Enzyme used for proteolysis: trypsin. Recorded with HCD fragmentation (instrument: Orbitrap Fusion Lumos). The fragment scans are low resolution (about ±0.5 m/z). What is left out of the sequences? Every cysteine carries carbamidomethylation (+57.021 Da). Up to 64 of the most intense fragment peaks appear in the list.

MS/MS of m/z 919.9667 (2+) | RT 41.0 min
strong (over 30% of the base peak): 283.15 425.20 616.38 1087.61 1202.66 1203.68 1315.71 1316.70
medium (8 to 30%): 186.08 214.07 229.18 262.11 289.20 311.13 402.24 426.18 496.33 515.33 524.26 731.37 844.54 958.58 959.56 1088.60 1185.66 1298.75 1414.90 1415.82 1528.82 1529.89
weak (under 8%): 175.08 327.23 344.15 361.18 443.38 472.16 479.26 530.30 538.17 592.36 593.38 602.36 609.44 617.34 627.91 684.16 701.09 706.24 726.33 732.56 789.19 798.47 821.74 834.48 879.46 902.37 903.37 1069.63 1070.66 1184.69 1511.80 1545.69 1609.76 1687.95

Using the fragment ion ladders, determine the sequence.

The precursor sits at m/z 919.9667 with charge 2+, so the neutral mass is 1837.919 Da.

y series, reading in from the C-terminus, initial value water plus a proton (19.018):
y1 175.08: +156.06 = R
y2 289.20: +114.12 = N
y3 402.24: +113.04 = L/I
y4 515.33: +113.09 = L/I
y5 616.38: +101.05 = T
y6 731.37: +114.99 = D
y7 844.54: +113.17 = L/I
y8 958.58: +114.04 = N
y9 1087.61: +129.03 = E
y10 1202.66: +115.05 = D
y11 1315.71: +113.05 = L/I
y12 1414.90: +99.19 = V
y13 1528.82: +113.92 = N
Beyond the last y ion, up to the whole peptide (MH+): 310.11 = a gap, perhaps F + Y, or M(+15.99) + Y

Here is the b series, read from the N-terminus and starting from a proton (1.007):
b2 311.13: +310.12 = a gap, perhaps F + Y, or M(+15.99) + Y
b3 425.20: +114.07 = N
b4 524.26: +99.06 = V

These singly charged ions give only part of the sequence: {310.12}NVLDENLDTLLNR. Any L could be I.

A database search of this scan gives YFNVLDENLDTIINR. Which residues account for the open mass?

310.12: YF, 310.132 by calculation
Its calculated mass is 1837.921 Da, and the precursor gives 1837.919.

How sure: firm
What each peak is: y1 = 175.08 | a2 = 283.15 | y2 = 289.20 | b2 = 311.13 | y3 = 402.24 | b3 = 425.20 | b3 iso1 = 426.18 | a4 = 496.33 | y4 = 515.33 | b4 = 524.26 | a5 = 609.44 | y5 = 616.38 | y5 iso1 = 617.34 | y6 = 731.37 | y6 iso1 = 732.56 | y7 = 844.54 | y8 = 958.58 | y8 iso1 = 959.56 | y9-H2O = 1069.63 | y9 = 1087.61 | y9 iso1 = 1088.60 | y10-H2O = 1184.69 | y10-NH3 = 1185.66 | y10 = 1202.66 | y10 iso1 = 1203.68 | y11-NH3 = 1298.75 | y11 = 1315.71 | y11 iso1 = 1316.70 | y12 = 1414.90 | y12 iso1 = 1415.82 | y13-NH3 = 1511.80 | y13 = 1528.82 | y13 iso1 = 1529.89